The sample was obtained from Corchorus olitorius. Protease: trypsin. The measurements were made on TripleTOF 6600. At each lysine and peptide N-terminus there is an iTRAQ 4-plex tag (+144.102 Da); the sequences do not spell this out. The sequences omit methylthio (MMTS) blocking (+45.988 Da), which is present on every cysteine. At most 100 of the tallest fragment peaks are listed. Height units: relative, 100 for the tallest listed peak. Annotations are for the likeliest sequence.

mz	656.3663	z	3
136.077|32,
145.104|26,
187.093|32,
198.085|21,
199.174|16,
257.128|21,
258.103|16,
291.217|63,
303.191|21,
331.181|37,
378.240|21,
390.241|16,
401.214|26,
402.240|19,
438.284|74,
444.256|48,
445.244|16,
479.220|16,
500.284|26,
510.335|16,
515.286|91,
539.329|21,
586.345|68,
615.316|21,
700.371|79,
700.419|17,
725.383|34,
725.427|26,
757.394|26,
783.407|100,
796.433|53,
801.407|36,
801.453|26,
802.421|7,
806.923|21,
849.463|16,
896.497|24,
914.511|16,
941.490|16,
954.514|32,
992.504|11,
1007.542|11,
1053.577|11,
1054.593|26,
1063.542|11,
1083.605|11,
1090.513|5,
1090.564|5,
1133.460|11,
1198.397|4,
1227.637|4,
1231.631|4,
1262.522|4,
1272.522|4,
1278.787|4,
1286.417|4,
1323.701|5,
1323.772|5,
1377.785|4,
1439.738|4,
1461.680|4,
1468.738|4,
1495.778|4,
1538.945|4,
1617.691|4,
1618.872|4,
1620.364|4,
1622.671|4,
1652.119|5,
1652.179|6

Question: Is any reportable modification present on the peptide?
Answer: None to report.

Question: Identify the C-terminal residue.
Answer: Lysine, written K.

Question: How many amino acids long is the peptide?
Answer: 17 amino acid residues.

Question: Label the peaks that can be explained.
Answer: 291.217 y1 +K, 438.284 y2 +F, 539.329 y3 +T, 725.383 y5 +GE, 796.433 y6 +A, 954.514 y8 +SA, 1053.577 y9 +V, 444.256 b3 +ADL, 515.286 b4 +A, 700.371 b6 +AN, 801.407 b7 +T, 914.511 b8 +L, 849.463 y7-18, 1618.872 y15-18, 783.407 b7-18, 896.497 b8-18

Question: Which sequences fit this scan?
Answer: {"ADLAANTLVSAAGETFK": "99%"}

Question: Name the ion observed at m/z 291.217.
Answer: The peak at m/z 291.217 belongs to y1, i.e. the last residue (K), charge 1+.

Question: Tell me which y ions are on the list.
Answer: y1, y2, y3, y5, y6, y8 and y9.

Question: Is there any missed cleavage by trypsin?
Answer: Missed cleavages: none.